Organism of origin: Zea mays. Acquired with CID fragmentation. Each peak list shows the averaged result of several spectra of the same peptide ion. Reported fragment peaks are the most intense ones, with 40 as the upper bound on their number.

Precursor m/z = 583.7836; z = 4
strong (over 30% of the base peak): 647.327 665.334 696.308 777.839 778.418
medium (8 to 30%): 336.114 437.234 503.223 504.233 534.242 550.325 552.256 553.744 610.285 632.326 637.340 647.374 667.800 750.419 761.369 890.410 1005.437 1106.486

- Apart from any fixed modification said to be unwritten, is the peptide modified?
  The answer is no.

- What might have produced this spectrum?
  MPHVSLLYGDLTDEEKEEAR
Probability: 0.99

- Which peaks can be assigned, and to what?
  336.114: int YGD
503.223: y8^2
504.233: y4
534.242: b5-H2O
552.256: b5
553.744: y9^2
610.285: y10^2
632.326: y5
637.340: a6
647.327: b6-H2O
647.374: int PHVSLL
665.334: b6
667.800: y11^2
696.308: y12^2
750.419: a7
761.369: y6
777.839: y13^2
778.418: b7
890.410: y7
1005.437: y8
1106.486: y9

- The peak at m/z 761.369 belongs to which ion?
  mz=761.369; ion=y6; description=the last 6 residues (EKEEAR), charge 1+

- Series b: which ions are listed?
  b5, b6 and b7.

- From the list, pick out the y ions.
  y4, y5, y6, y7, y8, y9, y10, y11, y12 and y13.